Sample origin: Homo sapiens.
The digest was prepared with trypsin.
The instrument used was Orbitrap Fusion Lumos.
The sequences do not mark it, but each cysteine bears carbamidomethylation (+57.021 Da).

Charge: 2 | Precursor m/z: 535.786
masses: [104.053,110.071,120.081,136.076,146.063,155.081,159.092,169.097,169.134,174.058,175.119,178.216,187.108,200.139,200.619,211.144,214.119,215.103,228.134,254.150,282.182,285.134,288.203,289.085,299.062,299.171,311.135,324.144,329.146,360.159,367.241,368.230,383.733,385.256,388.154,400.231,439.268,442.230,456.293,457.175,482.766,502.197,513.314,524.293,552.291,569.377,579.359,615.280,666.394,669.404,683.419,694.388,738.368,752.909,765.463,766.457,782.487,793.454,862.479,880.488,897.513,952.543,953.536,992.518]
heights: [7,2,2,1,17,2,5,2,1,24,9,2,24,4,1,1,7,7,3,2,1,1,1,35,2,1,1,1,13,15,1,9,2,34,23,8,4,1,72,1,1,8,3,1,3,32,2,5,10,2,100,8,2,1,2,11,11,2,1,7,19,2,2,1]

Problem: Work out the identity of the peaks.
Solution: 104.05 = imm. M, 146.06 = a1, 169.10 = int AP, 174.06 = b1, 175.12 = y1, 187.11 = int DV-CO, 200.14 = int NI-CO, 211.14 = int PL, 214.12 = int VN, 215.10 = int DV, 228.13 = int NI, 282.18 = int IAP, 288.20 = y2, 289.09 = b2, 299.17 = int NIA, 329.15 = int DVN, 360.16 = a3, 368.23 = y3-NH3, 385.26 = y3, 388.15 = b3, 439.27 = y4-NH3, 442.23 = int DVNI, 456.29 = y4, 502.20 = b4, 569.38 = y5, 615.28 = b5, 666.39 = y6-NH3, 683.42 = y6, 765.46 = y7-NH3, 782.49 = y7, 880.49 = y8-NH3, 897.51 = y8

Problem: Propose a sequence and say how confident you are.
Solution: [Acetyl]-MDVNIAPLR
Probability: 0.99
Next best: none
Probable second peptide in the scan: VPGIFHWPGVLPAGR/3 at m/z 534.97, with 254.15 = b3, 400.23 = y4, 513.31 = y5, 669.40 = y7, 766.46 = y8